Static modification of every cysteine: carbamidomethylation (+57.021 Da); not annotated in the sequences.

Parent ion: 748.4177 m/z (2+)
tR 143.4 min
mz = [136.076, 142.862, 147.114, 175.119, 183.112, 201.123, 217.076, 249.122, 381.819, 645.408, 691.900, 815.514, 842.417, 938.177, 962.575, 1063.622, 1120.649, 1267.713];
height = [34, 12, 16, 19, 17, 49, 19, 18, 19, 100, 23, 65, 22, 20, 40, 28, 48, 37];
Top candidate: EVFGTFGIPFLLR
Estimated confidence: 99%
Also possible: -
Explained intensity: 69%
Protein: Ubiquitin carboxyl-terminal hydrolase 7 (USP7, Q93009)
Residues: 998-1010
Protein's organism: Homo sapiens
Measured neutral mass: 1494.821 Da
Assignments: y(1)+ = 175.119 | a(2)+ = 201.123 | internal TF = 249.122 | y(5)+ = 645.408 | y(7)+ = 815.514 | y(8)+ = 962.575 | y(9)+ = 1063.622 | y(10)+ = 1120.649 | y(11)+ = 1267.713

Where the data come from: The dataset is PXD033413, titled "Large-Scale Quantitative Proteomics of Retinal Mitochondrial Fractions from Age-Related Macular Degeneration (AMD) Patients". Species: Homo sapiens. The sample: material: retinal pigment epithelium, organelle-enriched fraction; clinical group: early AMD (Minnesota Grading System stage 2). Digested with trypsin. Instrument for these spectra: Orbitrap Fusion Lumos.